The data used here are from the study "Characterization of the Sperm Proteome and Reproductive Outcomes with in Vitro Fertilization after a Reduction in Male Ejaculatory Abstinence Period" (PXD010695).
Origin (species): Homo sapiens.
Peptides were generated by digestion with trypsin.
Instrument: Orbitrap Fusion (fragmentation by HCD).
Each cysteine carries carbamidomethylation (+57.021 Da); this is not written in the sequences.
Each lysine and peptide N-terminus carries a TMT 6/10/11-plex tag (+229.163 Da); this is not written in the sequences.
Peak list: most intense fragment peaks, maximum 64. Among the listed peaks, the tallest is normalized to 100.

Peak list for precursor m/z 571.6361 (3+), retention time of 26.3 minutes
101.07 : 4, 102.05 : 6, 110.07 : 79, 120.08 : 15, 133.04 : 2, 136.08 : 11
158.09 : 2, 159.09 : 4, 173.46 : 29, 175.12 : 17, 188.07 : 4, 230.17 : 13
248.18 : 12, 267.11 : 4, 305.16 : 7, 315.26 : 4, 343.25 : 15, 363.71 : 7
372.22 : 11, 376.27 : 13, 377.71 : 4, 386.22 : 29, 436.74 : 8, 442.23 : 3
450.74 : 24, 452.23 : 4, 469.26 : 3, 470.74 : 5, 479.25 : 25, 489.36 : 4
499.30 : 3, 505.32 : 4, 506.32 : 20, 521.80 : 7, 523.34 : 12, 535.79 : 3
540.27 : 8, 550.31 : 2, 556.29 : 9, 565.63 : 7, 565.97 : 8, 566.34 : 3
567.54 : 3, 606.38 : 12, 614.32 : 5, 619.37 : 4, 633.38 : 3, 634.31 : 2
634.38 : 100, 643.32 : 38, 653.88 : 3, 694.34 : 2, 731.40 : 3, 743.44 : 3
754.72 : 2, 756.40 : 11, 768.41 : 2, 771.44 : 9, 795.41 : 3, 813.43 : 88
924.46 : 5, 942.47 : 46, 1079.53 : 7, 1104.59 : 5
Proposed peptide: IYQHEGISSFFR
Conf.: high, 99%
Modifications: only the fixed ones | Molecular formula: C77[13C]4H118N19[15N]O21 | Theoretical neutral mass: 1711.8885 Da | Intensity explained: 80% | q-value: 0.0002 | Protein match: ADP/ATP translocase 4 (SLC25A31, Q9H0C2) | Protein positions: 271-282 | Neutral mass: 1711.886 Da
Peak annotations: 101.07 Imm-Q, 102.05 Imm-E, 110.07 Imm-H, 120.08 Imm-F, 136.08 Imm-Y, 158.09 y1-17, 175.12 y1, 230.17 cleaved tag, 267.11 HE internal, 305.16 y2-17, 315.26 a1, 343.25 b1, 377.71 b4-17^2, 386.22 b4^2, 442.23 b5-17^2, 450.74 b5^2, 452.23 y3-17, 469.26 y3, 470.74 b6-17^2, 479.25 b6^2, 506.32 b2, 535.79 b7^2, 540.27 y9^2, 556.29 y4, 565.63 p-18^3, 565.97 p-17^3, 606.38 a3, 634.38 b3, 643.32 y5, 743.44 a4, 756.40 y6, 771.44 b4, 795.41 y7-18, 813.43 y7, 924.46 y8-18, 942.47 y8, 1079.53 y9